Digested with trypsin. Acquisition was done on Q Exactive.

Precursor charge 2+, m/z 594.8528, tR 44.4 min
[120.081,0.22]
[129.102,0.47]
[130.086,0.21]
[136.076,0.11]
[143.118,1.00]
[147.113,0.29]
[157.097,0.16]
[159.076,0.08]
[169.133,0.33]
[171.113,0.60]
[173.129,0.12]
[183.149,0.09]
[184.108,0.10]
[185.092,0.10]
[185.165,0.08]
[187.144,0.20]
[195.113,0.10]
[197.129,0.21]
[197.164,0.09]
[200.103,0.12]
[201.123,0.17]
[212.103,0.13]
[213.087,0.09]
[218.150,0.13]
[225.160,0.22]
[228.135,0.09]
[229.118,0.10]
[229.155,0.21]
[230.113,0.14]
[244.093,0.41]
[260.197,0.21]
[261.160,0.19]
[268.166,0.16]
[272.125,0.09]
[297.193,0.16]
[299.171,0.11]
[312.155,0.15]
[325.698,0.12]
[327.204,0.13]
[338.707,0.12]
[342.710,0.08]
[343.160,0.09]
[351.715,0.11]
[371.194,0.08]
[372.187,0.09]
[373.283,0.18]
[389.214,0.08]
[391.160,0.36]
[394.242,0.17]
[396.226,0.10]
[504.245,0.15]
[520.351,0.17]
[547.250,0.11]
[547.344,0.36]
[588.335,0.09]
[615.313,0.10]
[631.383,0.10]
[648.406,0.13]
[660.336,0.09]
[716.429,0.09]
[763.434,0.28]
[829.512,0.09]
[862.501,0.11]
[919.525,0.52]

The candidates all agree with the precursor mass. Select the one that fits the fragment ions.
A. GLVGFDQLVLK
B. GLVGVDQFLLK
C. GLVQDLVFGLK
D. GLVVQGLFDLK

Final answer: B, GLVGVDQFLLK.

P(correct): 99%
Identified fragments: {"a2": 143.118, "b2": 171.113, "y8": 919.525, "y1-H2O": 129.102, "int DQF": 391.160, "y1": 147.113, "y6": 763.434, "Imm-F": 120.081, "y2": 260.197, "y1-NH3": 130.086, "y3": 373.283, "y4": 520.351, "int DQFL": 504.245, "y5": 648.406, "b4": 327.204, "y7": 862.501, "y5-NH3": 631.383, "int GVD": 272.125, "int VDQ": 343.160, "int VGVD": 371.194}